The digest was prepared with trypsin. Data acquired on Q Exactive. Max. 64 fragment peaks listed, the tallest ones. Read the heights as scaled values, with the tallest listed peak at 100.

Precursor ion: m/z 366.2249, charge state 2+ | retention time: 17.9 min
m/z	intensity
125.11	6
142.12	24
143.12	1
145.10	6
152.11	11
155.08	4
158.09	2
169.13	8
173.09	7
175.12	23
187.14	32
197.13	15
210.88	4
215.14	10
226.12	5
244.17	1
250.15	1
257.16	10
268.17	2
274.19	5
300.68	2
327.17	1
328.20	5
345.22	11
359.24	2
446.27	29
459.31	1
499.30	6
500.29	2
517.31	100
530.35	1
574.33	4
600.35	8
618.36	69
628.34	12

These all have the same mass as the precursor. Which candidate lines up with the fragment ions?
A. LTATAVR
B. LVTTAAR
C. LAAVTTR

Option A, LTATAVR.

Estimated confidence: 0.99
Peak assignments:
517.31 y5
618.36 y6
187.14 a2
446.27 y4
175.12 y1
197.13 b2-H2O
215.14 b2
257.16 y2-NH3
600.35 y6-H2O
173.09 int. TA
145.10 int. TA-CO
499.30 y5-H2O
328.20 y3-NH3
274.19 y2
155.08 int. TA-H2O
268.17 b3-H2O
158.09 y1-NH3
500.29 y5-NH3
300.68 y6-H2O^2
250.15 y5-H2O^2